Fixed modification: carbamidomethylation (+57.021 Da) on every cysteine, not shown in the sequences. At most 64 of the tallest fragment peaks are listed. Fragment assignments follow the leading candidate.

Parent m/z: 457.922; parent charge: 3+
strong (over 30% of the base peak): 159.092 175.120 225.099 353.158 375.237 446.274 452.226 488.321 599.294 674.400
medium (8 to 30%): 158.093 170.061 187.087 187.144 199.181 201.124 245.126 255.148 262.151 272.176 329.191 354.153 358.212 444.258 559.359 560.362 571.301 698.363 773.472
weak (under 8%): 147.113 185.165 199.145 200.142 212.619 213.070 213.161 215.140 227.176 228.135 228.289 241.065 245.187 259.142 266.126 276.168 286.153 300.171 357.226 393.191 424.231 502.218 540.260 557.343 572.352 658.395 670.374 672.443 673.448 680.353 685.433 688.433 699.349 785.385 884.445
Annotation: 175.12 [y1 +R]; 262.15 [y2 +S]; 375.24 [y3 +L]; 488.32 [y4 +I]; 674.40 [y5 +W]; 773.47 [y6 +V]; 225.10 [b2 +SH]; 353.16 [b3 +Q]; 452.23 [b4 +V]; 599.29 [b5 +F]; 698.36 [b6 +V]; 884.45 [b7 +W]; 158.09 [y1-NH3]; 245.13 [y2-NH3]; 357.23 [y3-H2O]; 358.21 [y3-NH3]; 329.19 [y5-NH3 2+]; 680.35 [b6-H2O]; 424.23 [a4]; 571.30 [a5]; 670.37 [a6]; 199.18 [int(IL-CO)]; 200.14 [int(QV-CO)]; 201.12 [int(LS)]; 227.18 [int(IL)]; 228.14 [int(QV)]; 266.13 [int(HQ)]; 272.18 [int(WI-CO)]; 300.17 [int(WI)]; 159.09 [imm(W)]
Best match: SHQVFVWILSR (0.99)
Calculated monoisotopic mass: 1370.7459 Da
Share of listed intensity explained: 74%
Precursor neutral mass: 1370.744 Da
Order taken from the database: S1-H2

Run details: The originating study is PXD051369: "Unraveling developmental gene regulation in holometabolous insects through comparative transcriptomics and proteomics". Origin (species): Bombyx mori. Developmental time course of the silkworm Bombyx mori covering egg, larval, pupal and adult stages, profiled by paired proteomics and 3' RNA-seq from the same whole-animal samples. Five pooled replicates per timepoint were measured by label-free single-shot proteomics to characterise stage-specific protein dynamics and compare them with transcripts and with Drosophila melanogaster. The sample: material: whole animal; time: pupa, day 3 post-pupation; stage: pupa. Proteins were cut into peptides with trypsin. Instrument: Orbitrap Exploris 480; fragmentation: HCD.